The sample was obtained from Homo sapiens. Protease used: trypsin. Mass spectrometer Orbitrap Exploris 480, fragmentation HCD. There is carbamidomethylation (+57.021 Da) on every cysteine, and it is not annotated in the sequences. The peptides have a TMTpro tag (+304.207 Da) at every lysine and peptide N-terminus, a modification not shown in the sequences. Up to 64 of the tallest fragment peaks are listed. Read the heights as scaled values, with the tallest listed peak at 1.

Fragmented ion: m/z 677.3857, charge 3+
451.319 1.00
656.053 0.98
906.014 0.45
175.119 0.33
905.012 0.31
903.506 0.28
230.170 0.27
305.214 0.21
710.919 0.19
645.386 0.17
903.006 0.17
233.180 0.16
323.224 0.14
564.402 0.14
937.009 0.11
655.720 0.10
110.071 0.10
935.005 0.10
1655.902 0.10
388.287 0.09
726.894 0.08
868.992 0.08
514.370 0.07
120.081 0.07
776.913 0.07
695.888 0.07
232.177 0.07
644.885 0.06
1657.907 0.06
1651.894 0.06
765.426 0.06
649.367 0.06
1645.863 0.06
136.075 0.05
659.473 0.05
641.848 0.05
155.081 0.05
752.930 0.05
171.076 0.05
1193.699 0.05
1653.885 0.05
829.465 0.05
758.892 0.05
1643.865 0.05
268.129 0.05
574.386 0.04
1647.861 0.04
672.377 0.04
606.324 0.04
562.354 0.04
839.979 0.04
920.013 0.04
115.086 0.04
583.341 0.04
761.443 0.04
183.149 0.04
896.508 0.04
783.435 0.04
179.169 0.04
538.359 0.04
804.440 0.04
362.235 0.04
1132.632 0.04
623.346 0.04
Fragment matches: prec-CH4SO+++ (656.053); y1 (175.119); intact tag (305.214); y9++ (710.919); y4 (514.370); y11-NH3 (1651.894); y10-NH3++ (752.930); b8++ (758.892); b11-NH3++ (920.013); y10++ (761.443); y6++ (538.359); b1 (362.235)
First choice: GM(ox)TSEEKEILIR
P(correct): 90%
Modifications: oxidation on M2
Error: -1.1 ppm
Matched intensity: 28%
Source protein: Periostin (POSTN, Q15063)
Residues: 543-554
Species: Homo sapiens
Measured neutral mass: 2029.135 Da
Residues the ladder does not order: S4-E6, K7-E8